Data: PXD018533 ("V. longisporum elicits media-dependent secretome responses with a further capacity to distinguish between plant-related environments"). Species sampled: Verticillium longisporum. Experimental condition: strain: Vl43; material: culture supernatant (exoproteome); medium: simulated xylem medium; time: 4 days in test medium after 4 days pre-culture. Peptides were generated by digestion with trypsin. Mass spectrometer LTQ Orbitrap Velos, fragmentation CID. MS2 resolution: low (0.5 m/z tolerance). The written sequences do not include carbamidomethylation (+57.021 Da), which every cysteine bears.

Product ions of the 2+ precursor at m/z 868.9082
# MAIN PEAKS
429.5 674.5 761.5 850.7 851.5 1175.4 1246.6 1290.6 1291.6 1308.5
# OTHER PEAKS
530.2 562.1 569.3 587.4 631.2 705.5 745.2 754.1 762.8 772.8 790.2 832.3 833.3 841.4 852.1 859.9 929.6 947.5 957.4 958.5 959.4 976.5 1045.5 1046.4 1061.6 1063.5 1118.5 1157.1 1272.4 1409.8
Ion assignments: {"429.5": "y4", "530.2": "y5 +T", "587.4": "y6 +G", "674.5": "y7 +S", "761.5": "y8 +S", "832.3": "y9 +A", "947.5": "y10 +D", "1061.6": "y11 +N", "1118.5": "y12 +G", "1175.4": "y13 +G", "1246.6": "y14 +A", "1409.8": "y15 +Y", "705.5": "y15²⁺", "762.8": "y16²⁺ +D", "562.1": "b5", "790.2": "b8 +GGN", "976.5": "b10 +DA", "1063.5": "b11 +S", "1308.5": "b14 +SGT", "569.3": "y6-H2O", "929.6": "y10-H2O", "1045.5": "b11-H2O", "1290.6": "b14-H2O", "859.9": "parent-H2O²⁺", "833.3": "y9 M+1", "1291.6": "b14-H2O M+1"}
Potential peptides:
#1 IVDYAGGNDASSGTPNAK 99%
Molecular formula: C72H113N21O29 | Theoretical neutral mass: 1735.8013 Da | Mass error: +0.3 ppm | Intensity explained: 75% | Cleavages seen: 13 of 17 | Observed mass: 1735.802 Da | Order not fixed by the main ion series: I1-V2, P15-K18